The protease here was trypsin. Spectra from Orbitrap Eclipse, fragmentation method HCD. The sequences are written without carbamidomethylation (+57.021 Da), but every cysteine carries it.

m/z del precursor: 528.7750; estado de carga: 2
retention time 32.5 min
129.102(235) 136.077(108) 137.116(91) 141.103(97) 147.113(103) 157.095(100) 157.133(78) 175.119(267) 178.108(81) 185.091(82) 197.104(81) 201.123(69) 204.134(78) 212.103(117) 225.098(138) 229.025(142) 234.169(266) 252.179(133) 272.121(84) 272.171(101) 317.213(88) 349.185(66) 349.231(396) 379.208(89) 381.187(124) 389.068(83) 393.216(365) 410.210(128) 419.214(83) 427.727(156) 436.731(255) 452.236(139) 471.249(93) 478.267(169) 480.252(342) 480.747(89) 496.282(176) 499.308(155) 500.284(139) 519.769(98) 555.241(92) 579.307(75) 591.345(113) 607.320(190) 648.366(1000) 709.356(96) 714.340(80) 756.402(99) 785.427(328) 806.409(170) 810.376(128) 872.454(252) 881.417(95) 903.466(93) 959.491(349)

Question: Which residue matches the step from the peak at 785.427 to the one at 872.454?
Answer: A difference of 87.027 is observed; it matches serine (S), residue mass 87.032.

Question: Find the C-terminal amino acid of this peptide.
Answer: Arginine, i.e. R.

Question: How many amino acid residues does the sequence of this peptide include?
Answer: Residues: 10.

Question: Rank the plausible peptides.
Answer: PSSHGLTTTR
Match probability: 0.99

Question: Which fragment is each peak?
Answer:
y6: 648.366
y7++: 393.216
y9: 959.491
y9++: 480.252
y7: 785.427
y1: 175.119
y8++: 436.731
y8: 872.454
y4: 478.267
y8-H2O++: 427.727
int SH: 225.098
y5: 591.345
a2: 157.095
parent-H2O++: 519.769
y9-H2O++: 471.249
b3: 272.121
b2: 185.091
int SH-CO: 197.104